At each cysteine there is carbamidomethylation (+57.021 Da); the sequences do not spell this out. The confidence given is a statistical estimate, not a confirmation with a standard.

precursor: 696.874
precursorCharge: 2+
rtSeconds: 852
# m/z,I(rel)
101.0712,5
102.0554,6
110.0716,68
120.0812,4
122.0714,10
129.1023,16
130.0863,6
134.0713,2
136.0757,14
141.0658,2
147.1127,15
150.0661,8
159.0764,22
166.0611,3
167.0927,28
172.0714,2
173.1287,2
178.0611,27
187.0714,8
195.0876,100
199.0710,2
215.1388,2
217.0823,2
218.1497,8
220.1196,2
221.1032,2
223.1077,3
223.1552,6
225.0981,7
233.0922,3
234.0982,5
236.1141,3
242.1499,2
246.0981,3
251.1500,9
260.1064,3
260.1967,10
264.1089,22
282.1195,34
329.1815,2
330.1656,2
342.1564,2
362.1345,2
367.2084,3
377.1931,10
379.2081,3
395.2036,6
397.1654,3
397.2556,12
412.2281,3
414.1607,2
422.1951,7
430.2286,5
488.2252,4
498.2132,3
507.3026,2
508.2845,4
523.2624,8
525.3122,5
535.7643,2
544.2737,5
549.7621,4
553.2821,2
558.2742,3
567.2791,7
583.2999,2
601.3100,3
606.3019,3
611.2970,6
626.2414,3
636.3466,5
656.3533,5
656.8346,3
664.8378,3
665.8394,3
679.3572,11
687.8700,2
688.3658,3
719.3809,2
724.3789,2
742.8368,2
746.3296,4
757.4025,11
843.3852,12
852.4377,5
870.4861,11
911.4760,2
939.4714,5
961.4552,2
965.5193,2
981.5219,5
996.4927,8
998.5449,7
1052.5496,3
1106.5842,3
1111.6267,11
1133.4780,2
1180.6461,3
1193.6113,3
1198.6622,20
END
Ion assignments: y1+ +K 147.1127; y2+ +I 260.1967; y3+ +H 397.2556; y4+ +Q 525.3122; y5+ +M 656.3533; y6+ +T 757.4025; y6++ 379.2081; y7+ +L 870.4861; y8+ +Q 998.5449; y9+ +L 1111.6267; y10+ +S 1198.6622; b2+ +GH 195.0876; b3+ +S 282.1195; b4+ +L 395.2036; b5+ +Q 523.2624; b6+ +L 636.3466; b9+ +TMQ 996.4927; b10++ +H 567.2791; y1-H2O+ 129.1023; y1-NH3+ 130.0863; y4-H2O+ 507.3026; y4-NH3+ 508.2845; y8-NH3+ 981.5219; y10-H2O+ 1180.6461; b3-H2O+ 264.1089; b4-H2O+ 377.1931; b7-H2O+ 719.3809; b10-H2O++ 558.2742; a2+ 167.0927; a4+ 367.2084; precursor-H2O++ 687.8700; precursor-NH3++ 688.3658; internal LT 215.1388; internal HI-CO 223.1552; internal HS 225.0981; internal LQ 242.1499; internal HI 251.1500; internal MQ 260.1064; internal SLQ 329.1815; internal MQH 397.1654; internal TMQH 498.2132; immonium Q 101.0712; immonium H 110.0716
Match: GHSLQLTMQHIK
Confidence in the match: almost certain
Also possible: nothing close
Mods: none
Elemental formula: C60H101N19O17S
Intensity explained: 65%
Backbone bonds with an ion: 10 of 11
Protein: Arginine biosynthesis bifunctional protein ArgJ (argJ, A3DBJ3)
Residues whose order the peaks leave open: G1-H2

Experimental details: Sample details: organism: SEM1b microbial consortium (Ruminiclostridium thermocellum, Coprothermobacter proteolyticus, Methanothermobacter thermautotrophicus and others); material: cells from culture; medium: spruce cellulose medium; time: 13 h. enzyme=trypsin. Instrument and fragmentation method: Q Exactive, HCD.